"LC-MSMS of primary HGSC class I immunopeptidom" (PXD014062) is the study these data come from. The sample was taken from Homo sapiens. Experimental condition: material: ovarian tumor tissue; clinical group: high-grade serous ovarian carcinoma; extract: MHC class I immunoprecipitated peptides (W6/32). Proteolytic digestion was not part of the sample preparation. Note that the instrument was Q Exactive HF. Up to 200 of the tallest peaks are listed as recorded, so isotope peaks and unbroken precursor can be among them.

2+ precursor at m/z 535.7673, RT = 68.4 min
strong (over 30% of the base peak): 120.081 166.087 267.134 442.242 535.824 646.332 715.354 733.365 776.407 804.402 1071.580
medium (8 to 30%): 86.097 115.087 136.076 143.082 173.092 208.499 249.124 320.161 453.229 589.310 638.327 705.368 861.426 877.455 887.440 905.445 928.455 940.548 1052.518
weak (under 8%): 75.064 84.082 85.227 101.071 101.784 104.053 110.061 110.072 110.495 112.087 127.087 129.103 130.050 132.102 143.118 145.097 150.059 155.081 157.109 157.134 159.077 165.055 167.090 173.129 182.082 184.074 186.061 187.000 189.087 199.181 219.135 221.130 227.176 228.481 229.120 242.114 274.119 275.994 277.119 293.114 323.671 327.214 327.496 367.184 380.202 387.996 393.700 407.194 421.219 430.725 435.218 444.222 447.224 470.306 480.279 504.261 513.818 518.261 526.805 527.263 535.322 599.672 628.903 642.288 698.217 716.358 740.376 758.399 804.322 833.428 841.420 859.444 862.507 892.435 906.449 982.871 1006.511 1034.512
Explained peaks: 166.09 [y1]; 267.13 [y2]; 327.21 [b3]; 442.24 [b4]; 589.31 [b5]; 646.33 [b6]; 323.67 [b6++]; 733.37 [b7]; 367.18 [b7++]; 804.40 [b8]; 905.45 [b9]; 453.23 [b9++]; 249.12 [y2-H2O]; 320.16 [y3-H2O]; 407.19 [y4-H2O]; 715.35 [b7-H2O]; 393.70 [b8-H2O++]; 887.44 [b9-H2O]; 444.22 [b9-H2O++]; 705.37 [a7]; 776.41 [a8]; 877.46 [a9]; 145.10 [int AT-CO]; 155.08 [int AT-H2O]; 159.08 [int SA]; 173.09 [int AT]; 112.09 [immonium R-NH3]; 120.08 [immonium F]; 167.09 [y1 isotope]; 716.36 [b7-H2O isotope]; 906.45 [b9 isotope]
Proposed peptides: {"RVADFGSATF": "99%"}
Molecular formula: C48H71N13O15
Monoisotopic mass: 1069.5193 Da
Explained intensity: 64%
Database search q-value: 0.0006
From protein: Dual specificity protein kinase CLK3 (CLK3, P49761)
Protein positions: 317-326
Order taken from the database: R1-A3